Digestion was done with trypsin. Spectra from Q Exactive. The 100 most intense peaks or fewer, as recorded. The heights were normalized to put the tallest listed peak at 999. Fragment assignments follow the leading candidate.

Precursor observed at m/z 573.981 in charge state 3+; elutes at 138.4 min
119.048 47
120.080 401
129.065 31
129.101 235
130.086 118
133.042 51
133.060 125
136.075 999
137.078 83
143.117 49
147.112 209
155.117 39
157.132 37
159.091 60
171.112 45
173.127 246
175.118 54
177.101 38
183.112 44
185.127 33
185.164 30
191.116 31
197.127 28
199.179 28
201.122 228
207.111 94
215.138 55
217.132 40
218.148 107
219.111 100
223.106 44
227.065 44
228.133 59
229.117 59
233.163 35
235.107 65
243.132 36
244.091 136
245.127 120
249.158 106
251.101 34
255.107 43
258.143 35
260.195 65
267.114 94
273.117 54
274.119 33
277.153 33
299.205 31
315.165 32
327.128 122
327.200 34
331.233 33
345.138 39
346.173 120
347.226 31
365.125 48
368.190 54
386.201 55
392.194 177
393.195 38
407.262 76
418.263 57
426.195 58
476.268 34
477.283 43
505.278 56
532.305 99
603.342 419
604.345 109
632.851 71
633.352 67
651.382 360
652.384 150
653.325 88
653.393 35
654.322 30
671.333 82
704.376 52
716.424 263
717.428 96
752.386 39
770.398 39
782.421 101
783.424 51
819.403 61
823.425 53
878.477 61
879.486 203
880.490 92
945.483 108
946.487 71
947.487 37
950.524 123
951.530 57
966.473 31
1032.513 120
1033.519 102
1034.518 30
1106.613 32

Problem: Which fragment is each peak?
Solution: 129.101 (y1-H2O) | 130.086 (y1-NH3) | 136.075 (immonium Y) | 137.078 (immonium Y 13C) | 143.117 (internal-GL-CO) | 147.112 (y1) | 157.132 (internal-IA-CO) | 171.112 (internal-GL) | 185.127 (internal-IA) | 201.122 (y2-NH3) | 207.111 (internal-AY-CO) | 218.148 (y2) | 227.065 (b2-NH3) | 228.133 (internal-GLG) | 235.107 (internal-AY) | 244.091 (b2) | 249.158 (internal-YI-CO) | 255.107 (internal-ANS-H2O) | 258.143 (y5-NH3^2+) | 273.117 (internal-ANS) | 277.153 (internal-YI) | 315.165 (internal-NSI) | 327.128 (b3-H2O) | 327.200 (internal-VGLG) | 331.233 (y3) | 345.138 (b3) | 386.201 (internal-QTVG) | 418.263 (y4) | 426.195 (b4-H2O) | 532.305 (y5) | 603.342 (y6) | 604.345 (y6 13C) | 653.325 (b7-H2O) | 671.333 (b7) | 716.424 (y7) | 717.428 (y7 13C) | 752.386 (b8-H2O) | 770.398 (b8) | 823.425 (b9-H2O) | 879.486 (y8) | 880.490 (y8 13C) | 950.524 (y9) | 951.530 (y9 13C) | 1106.613 (y11)

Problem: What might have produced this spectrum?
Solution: DQTVGLGVAYIANSIAK
Reliability: 0.99